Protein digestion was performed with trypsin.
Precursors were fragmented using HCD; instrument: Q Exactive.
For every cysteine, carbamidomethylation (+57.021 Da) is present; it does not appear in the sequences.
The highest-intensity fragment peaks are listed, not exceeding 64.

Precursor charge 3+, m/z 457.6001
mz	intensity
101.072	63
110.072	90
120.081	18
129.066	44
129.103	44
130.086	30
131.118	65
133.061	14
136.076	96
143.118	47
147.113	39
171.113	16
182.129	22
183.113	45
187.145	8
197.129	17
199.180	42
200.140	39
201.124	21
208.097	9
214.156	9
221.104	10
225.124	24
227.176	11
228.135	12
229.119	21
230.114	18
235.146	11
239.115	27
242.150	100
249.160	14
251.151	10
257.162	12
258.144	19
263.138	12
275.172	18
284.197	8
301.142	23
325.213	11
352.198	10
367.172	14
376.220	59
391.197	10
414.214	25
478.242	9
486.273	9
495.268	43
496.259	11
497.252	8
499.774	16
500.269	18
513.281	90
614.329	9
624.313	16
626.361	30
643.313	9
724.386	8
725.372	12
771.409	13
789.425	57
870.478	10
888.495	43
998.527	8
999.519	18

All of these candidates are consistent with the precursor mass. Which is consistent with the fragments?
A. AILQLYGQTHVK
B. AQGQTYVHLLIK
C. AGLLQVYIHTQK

The answer is C, AGLLQVYIHTQK.

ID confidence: high
Assignments:
101.072 → a2
110.072 → H immonium
129.066 → b2
129.103 → y1-H2O
130.086 → y1-NH3
136.076 → Y immonium
143.118 → int(GL-CO)
147.113 → y1
171.113 → int(GL)
199.180 → int(LL-CO)
200.140 → int(QV-CO)
214.156 → a3
221.104 → int(HT-H2O)
227.176 → int(LL)
228.135 → int(QV)
230.114 → int(TQ)
235.146 → int(VY-CO)
239.115 → int(HT)
242.150 → b3
251.151 → int(IH)
257.162 → y2-H2O
258.144 → y2-NH3
263.138 → int(VY)
275.172 → y2
284.197 → int(GLL)
352.198 → int(IHT)
367.172 → int(HTQ)
376.220 → y3
391.197 → int(QVY)
414.214 → int(YIH)
495.268 → y4-H2O
499.774 → y8-H2O++
500.269 → y8-NH3++
513.281 → y4
626.361 → y5
771.409 → y6-H2O
789.425 → y6
870.478 → y7-H2O
888.495 → y7
999.519 → y8-NH3